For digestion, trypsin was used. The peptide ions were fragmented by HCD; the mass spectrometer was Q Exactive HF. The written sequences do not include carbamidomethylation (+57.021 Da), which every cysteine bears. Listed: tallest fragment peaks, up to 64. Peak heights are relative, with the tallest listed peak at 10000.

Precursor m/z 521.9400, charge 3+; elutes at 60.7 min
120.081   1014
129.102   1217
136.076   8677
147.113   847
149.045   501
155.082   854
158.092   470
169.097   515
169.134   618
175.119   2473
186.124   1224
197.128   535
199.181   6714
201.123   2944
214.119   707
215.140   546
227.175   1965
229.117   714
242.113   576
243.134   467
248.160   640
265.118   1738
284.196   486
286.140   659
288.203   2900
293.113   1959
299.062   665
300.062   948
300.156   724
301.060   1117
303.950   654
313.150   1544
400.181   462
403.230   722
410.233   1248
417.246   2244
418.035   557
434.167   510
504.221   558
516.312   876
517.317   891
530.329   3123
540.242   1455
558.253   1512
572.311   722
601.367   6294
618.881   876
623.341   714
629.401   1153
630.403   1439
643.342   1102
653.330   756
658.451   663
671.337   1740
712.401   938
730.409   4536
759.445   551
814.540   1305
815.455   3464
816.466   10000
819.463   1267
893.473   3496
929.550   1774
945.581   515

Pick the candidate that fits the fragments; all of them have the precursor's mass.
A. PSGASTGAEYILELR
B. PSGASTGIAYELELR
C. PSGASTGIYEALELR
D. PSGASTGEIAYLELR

PSGASTGIYEALELR, candidate C. b and y ions matched to peaks: 8 for A, 10 for B, 12 for C and 8 for D.

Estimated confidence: 99%
Interpreted peaks: 136.076: imm. Y, 158.092: y1-17, 175.119: y1, 214.119: a3, 215.140: int. LE-28, 242.113: b3, 243.134: int. LE, 265.118: int. YE-28, 288.203: y2, 293.113: int. YE, 313.150: b4, 400.181: b5, 417.246: y3, 530.329: y4, 540.242: b7-18, 558.253: b7, 601.367: y5, 643.342: a8, 653.330: b8-18, 671.337: b8, 712.401: y6-18, 730.409: y6, 893.473: y7